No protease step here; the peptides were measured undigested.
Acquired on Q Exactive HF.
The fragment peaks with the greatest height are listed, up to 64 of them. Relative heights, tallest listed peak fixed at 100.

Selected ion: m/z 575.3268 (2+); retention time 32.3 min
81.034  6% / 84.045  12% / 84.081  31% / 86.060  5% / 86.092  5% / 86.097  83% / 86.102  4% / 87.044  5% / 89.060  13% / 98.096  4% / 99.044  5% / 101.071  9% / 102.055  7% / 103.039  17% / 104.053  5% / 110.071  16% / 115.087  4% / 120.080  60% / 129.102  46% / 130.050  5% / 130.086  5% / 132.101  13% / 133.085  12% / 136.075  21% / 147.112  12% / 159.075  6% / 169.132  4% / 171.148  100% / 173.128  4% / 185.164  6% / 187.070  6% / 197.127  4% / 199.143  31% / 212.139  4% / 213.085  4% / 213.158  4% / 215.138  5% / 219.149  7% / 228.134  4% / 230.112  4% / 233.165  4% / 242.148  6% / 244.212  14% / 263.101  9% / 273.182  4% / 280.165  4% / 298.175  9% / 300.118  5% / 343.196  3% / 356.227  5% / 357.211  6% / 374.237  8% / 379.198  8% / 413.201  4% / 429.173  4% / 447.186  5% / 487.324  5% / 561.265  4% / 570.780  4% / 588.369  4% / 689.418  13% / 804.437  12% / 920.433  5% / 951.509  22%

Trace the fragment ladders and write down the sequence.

A precursor at m/z 575.3268 with charge 2+ means a neutral mass of 1148.639 Da.

y-ion series, C-terminus onward, starting at 19.018 (water plus a proton):
y1 147.112: +128.094 = K
y3 374.237: +227.125 = a gap consistent with A + R, or L/I + N, or Q + V
y4 487.324: +113.087 = L/I
y5 588.369: +101.045 = T
y6 689.418: +101.049 = T
y7 804.437: +115.019 = D
y8 951.509: +147.072 = F
The last y ion falls 198.14 short of MH+, which corresponds to maybe V + V

These steps get as far as [198.14]FDTTL[227.125]K, leaving the gaps open. Read L as L or I.

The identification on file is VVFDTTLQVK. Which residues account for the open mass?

VV weighs 198.137, for the gap of 198.14.
QV weighs 227.127, for the gap of 227.125.
Peptide mass: 1148.644 Da (calculated).

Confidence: confident, 99%
Explained peaks: Imm-Q-NH3 84.045; Imm-K-NH3 84.081; Imm-L/I 86.097; Imm-Q 101.071; Imm-F 120.080; y1-H2O 129.102; y1-NH3 130.086; y1 147.112; a2 171.148; internal TL-H2O 197.127; b2 199.143; internal TL 215.138; internal QV 228.134; internal LQ 242.148; internal FD 263.101; internal TLQ 343.196; y3-H2O 356.227; y3-NH3 357.211; y3 374.237; y4 487.324; y5 588.369; y6 689.418; y7 804.437; y8 951.509